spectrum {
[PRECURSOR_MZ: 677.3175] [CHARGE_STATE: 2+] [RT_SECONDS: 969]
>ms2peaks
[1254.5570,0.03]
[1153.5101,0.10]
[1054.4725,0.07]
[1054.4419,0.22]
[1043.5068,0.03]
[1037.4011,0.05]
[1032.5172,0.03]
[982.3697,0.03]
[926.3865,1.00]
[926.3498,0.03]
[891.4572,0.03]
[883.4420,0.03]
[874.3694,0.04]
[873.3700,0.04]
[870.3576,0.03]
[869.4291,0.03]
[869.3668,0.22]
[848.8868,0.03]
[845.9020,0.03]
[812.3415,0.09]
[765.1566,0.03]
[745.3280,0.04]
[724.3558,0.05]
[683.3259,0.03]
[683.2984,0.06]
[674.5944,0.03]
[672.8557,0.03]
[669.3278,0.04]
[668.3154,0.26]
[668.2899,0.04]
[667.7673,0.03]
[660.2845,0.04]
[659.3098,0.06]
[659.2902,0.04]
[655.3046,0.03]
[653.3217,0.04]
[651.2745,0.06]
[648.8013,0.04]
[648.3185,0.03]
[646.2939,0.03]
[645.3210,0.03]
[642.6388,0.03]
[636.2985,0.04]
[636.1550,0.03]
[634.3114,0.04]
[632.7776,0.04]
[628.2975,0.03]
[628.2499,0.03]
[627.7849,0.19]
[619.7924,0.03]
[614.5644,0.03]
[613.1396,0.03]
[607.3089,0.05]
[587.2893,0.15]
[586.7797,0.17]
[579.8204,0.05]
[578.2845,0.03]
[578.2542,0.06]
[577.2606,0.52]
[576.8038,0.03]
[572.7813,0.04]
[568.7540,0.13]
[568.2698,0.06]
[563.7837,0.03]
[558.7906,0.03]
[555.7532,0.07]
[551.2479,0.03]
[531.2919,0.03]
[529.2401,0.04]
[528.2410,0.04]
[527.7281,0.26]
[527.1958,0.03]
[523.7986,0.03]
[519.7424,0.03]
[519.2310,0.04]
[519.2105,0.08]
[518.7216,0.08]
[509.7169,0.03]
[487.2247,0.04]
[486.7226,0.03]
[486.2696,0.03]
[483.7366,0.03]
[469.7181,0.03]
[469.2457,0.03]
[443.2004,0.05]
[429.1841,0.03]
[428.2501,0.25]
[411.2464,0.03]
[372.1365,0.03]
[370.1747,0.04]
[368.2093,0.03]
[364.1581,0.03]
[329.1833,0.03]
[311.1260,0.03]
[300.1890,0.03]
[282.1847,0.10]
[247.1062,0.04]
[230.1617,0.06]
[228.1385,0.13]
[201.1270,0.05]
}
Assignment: VTVQGGEDRTEY [99%]
PTMs: none
Formula: C56H88N16O23
Calculated mass: 1352.6208 Da
Precursor mass error: -0.3 ppm
Cleavages seen: 10 of 11
Protein match: Pancreatic lipase-related protein 2 (PNLIPRP2, A5PK46)
Residues: 439-450
Protein's organism: Bos taurus
Precursor neutral mass: 1352.620 Da
Order not shown by the fragments: R9-T10
Annotation:
311.1260  y2
568.2698  y4
683.2984  y5
812.3415  y6
869.3668  y7
926.3865  y8
1054.4419  y9
527.7281  y9++
1153.5101  y10
577.2606  y10++
1254.5570  y11
627.7849  y11++
201.1270  b2
300.1890  b3
428.2501  b4
1043.5068  b10
586.7797  b11++
551.2479  y4-NH3
1037.4011  y9-NH3
518.7216  y9-H2O++
519.2105  y9-NH3++
568.7540  y10-NH3++
282.1847  b3-H2O
653.3217  b7-H2O
668.3154  p-H2O++
329.1833  int(TVQ)

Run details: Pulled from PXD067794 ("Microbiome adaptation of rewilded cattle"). The origin of the sample is Bos taurus. Experimental condition: material: feces; setting: rewilded free-ranging herd, forest and coastal foraging; extract: microbial cell protein, in-gel tryptic digest. The proteins underwent trypsin digestion. The instrument in this experiment was timsTOF Pro.